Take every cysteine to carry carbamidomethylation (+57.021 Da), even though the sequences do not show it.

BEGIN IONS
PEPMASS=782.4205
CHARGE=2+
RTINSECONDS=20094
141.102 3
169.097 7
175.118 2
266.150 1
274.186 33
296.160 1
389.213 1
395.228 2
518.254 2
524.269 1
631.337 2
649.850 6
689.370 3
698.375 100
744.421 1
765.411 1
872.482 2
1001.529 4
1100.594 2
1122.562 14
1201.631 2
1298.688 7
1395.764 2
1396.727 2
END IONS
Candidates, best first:
1. PAPPTVEQILEDVR (confidence 99%)
Modified residues: none; Calculated monoisotopic mass: 1562.8304 Da; Intensity explained: 90%; Bonds covered: 12 of 13; Protein match: UPF0449 protein C19orf25 (C19orf25, Q9UFG5); Measured neutral mass: 1562.826 Da; Residues the ladder does not order: P1-A2
Peaks accounted for: [(141.102, "a(2)+"), (169.097, "b(2)+"), (175.118, "y(1)+"), (266.150, "b(3)+"), (274.186, "y(2)+"), (296.160, "internal-PPT"), (389.213, "y(3)+"), (395.228, "internal-PPTV"), (518.254, "y(4)+"), (524.269, "internal-PPTVE"), (631.337, "y(5)+"), (649.850, "y(11)++"), (689.370, "y(12)-H2O++"), (698.375, "y(12)++"), (744.421, "y(6)+"), (872.482, "y(7)+"), (1001.529, "y(8)+"), (1100.594, "y(9)+"), (1201.631, "y(10)+"), (1298.688, "y(11)+")]

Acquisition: The specimen is from Homo sapiens. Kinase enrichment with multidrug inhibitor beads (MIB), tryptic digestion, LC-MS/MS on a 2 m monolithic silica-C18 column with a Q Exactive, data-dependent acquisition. Conditions of this sample: extract: multidrug inhibitor bead kinase enrichment; method: 2 m monolithic silica-C18 column, Q Exactive. The digest was prepared with trypsin. Fragmentation was carried out by HCD.